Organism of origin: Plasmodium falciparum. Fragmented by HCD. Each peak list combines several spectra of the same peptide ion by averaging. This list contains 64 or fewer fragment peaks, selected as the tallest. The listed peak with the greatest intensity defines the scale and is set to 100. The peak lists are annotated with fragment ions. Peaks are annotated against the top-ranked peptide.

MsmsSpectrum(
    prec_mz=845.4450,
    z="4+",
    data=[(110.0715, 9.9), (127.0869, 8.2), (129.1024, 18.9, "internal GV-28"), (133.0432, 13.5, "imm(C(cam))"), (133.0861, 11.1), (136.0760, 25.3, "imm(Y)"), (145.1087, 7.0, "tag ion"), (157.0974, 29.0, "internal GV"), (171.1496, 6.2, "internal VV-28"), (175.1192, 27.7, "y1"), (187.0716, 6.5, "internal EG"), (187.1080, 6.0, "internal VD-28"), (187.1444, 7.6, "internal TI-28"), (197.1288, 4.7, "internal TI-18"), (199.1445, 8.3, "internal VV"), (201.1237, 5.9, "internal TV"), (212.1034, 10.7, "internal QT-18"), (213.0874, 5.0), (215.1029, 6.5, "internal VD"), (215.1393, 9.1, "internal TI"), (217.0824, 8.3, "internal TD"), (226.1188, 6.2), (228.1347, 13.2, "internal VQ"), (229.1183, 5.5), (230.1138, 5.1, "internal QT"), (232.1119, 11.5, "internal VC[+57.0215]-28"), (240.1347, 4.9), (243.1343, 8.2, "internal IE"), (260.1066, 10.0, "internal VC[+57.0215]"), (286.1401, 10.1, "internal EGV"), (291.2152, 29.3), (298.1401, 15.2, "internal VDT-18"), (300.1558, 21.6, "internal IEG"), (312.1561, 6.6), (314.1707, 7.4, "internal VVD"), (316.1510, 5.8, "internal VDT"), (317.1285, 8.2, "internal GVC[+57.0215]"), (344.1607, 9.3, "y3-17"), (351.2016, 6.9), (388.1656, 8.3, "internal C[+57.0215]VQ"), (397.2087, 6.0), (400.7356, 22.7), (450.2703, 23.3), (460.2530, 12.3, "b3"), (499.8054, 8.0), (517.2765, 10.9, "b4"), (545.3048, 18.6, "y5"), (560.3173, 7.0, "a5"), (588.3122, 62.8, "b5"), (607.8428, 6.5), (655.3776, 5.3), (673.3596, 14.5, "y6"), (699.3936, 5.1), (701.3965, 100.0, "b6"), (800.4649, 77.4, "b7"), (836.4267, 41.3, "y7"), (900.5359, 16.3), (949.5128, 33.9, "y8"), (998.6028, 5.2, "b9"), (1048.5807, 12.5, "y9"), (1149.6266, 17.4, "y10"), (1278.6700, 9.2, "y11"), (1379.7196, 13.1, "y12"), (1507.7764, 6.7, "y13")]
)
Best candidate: [+144.1021]-VTDGALVVVDTIEGVC[+57.0215]VQTETVLYQALGER
Match confidence: almost certain
Mods: an iTRAQ 4-plex tag on the N-terminus and carbamidomethylation on C16
Theoretical neutral mass: 3377.7510 Da
Intensity explained: 81%
Cleavages seen: 16 of 29
Order not shown by the fragments: V1-D3, D10-V17, A26-E29